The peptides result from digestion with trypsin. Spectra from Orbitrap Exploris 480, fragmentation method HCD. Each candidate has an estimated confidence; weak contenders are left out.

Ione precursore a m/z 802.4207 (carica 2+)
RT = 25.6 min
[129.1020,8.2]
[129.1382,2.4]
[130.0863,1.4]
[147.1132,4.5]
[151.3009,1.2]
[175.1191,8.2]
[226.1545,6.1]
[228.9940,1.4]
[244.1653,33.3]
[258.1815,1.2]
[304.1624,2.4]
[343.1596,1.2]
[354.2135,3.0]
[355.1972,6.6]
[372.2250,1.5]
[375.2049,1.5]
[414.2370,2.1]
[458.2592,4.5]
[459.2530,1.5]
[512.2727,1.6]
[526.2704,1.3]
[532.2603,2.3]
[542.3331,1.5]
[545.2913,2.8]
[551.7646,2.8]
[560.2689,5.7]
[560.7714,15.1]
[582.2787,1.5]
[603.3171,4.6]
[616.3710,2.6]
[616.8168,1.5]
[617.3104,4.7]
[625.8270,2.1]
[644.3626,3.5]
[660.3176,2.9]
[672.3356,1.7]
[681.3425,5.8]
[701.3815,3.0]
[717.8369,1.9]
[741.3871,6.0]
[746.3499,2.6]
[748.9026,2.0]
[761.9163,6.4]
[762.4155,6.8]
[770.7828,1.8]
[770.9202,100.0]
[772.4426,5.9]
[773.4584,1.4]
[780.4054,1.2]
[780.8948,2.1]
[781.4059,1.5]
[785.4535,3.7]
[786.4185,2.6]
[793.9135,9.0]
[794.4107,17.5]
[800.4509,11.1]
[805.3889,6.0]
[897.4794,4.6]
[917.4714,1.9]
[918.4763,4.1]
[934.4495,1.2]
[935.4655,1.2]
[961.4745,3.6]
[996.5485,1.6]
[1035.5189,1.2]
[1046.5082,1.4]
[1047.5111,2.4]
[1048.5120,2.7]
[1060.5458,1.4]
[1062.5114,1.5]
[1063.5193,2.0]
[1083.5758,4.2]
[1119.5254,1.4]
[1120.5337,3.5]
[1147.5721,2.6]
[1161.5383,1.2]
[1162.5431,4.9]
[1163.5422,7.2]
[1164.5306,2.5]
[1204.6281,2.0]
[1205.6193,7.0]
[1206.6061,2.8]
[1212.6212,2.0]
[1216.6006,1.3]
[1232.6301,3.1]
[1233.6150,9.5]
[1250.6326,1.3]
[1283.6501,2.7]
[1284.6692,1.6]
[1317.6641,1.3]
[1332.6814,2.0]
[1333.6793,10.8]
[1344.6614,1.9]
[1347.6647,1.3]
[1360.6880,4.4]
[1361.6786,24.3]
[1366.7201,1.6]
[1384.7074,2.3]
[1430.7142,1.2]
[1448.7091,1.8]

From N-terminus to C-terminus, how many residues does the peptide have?
Peptide length = 14 residues.

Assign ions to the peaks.
y1 = 147.1132, y2 = 244.1653, y3 = 372.2250, y5 = 542.3331, b4 = 512.2727, b8 = 934.4495, b9 = 1062.5114, b10 = 1119.5254, b10^2 = 560.2689, b11 = 1232.6301, b11^2 = 616.8168, b12 = 1360.6880, y1-18 = 129.1020, y1-17 = 130.0863, y2-18 = 226.1545, y3-18 = 354.2135, y3-17 = 355.1972, y11-17 = 1212.6212, y13-17 = 1430.7142, b5-17 = 582.2787, b10-17^2 = 551.7646, b12-17^2 = 672.3356, a11 = 1204.6281, a12 = 1332.6814, precursor-17^2 = 793.9135, b9 iso1 = 1063.5193

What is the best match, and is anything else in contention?
RAFHSSFTQGLQPK, probability 99%
Apparently also in the isolation window: LGDGVDEGGEIKEER, 2+, precursor 801.89. Ions: y1 = 175.1191, y2 = 304.1624, b4 = 343.1596, y8 = 917.4714, y9 = 1046.5082, y10 = 1161.5383